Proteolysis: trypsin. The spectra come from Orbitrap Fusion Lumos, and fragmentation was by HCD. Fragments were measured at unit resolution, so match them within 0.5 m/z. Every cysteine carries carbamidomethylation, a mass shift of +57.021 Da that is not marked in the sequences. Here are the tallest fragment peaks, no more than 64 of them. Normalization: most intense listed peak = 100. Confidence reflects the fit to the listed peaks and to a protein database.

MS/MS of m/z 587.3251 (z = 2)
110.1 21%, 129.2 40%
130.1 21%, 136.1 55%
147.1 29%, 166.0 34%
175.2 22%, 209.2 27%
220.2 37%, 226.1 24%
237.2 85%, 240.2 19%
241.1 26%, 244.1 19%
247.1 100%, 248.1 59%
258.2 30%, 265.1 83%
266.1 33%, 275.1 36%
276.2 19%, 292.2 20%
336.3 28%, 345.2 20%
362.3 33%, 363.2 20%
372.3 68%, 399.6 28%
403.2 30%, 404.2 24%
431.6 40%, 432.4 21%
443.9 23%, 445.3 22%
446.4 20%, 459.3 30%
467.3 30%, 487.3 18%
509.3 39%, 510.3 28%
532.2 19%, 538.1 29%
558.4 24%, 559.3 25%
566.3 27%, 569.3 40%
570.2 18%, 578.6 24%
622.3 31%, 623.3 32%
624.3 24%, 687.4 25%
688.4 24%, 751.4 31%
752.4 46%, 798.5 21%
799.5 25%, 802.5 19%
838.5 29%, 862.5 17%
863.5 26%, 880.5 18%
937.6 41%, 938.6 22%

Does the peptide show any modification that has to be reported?
No modifications to list.

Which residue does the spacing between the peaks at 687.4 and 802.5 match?
Measured gap 115.1 versus residue mass 115.0: a match to aspartate (D).

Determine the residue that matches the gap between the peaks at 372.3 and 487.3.
The gap amounts to 115.0; the matching residue is aspartate (D) at residue mass 115.0.

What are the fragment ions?
147.1 [y_1 +K] | 275.1 [y_2 +Q] | 372.3 [y_3 +P] | 487.3 [y_4 +D] | 624.3 [y_5 +H] | 838.5 [y_7 +TL] | 937.6 [y_8 +V] | 538.1 [y_9(2+) +H] | 237.2 [b_2 +VH] | 336.3 [b_3 +V] | 687.4 [b_6 +TLH] | 802.5 [b_7 +D] | 129.2 [y_1-H2O] | 209.2 [a_2] | 578.6 [parent-H2O(2+)] | 110.1 [immonium H] | 938.6 [y_8+i]

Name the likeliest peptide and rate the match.
VHVTLHDPQK (high)

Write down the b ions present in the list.
b2, b3, b6 and b7.